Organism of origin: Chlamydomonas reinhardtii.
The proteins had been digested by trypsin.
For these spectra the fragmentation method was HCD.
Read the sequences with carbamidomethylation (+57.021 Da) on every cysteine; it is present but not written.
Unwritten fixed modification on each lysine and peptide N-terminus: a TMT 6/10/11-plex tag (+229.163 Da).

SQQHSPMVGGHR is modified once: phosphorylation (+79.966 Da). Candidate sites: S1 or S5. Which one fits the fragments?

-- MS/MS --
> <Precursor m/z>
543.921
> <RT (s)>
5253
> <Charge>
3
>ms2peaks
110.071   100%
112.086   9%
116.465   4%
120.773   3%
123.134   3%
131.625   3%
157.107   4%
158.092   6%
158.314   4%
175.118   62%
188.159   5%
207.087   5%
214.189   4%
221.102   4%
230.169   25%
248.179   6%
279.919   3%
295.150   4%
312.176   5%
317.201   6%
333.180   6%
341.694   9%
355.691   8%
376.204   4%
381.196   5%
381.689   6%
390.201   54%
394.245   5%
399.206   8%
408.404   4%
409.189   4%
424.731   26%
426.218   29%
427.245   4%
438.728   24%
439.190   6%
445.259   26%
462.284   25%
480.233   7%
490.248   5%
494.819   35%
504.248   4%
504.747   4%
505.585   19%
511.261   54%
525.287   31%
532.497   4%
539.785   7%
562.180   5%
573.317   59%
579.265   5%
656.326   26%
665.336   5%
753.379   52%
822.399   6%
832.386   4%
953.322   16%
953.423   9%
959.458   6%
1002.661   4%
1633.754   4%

The modification resides on S5; written in full, SQQHS[+79.9663]PMVGGHR. The evidence from b4++ at 355.691, b2+ at 445.259 and b3+ at 573.317 fits S5 and not S1.

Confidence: 99%
Fragment annotation: Imm-H 110.071, y1+ 175.118, b3+ 573.317, b5-H3PO4++ 390.201, precursor-H3PO4+++ 511.261, y7+ 753.379, y5+ 525.287, y4+ 426.218, b2+ 445.259, y6+ 656.326, tag ion 230.169, b6-H3PO4++ 438.728, Imm-R-NH3 112.086, b4++ 355.691, y9-H3PO4++ 480.233, y1-NH3+ 158.092, b1+ 317.201, b5++ 439.190, y9-H3PO4+ 959.458, y8-H3PO4+ 822.399, int. PMVGGH 579.265, y2+ 312.176, y1-H2O+ 157.107, b7-H3PO4++ M+1 504.747, b7-H3PO4++ 504.248, y4-NH3+ 409.189, y2-NH3+ 295.150, b2-H2O+ 427.245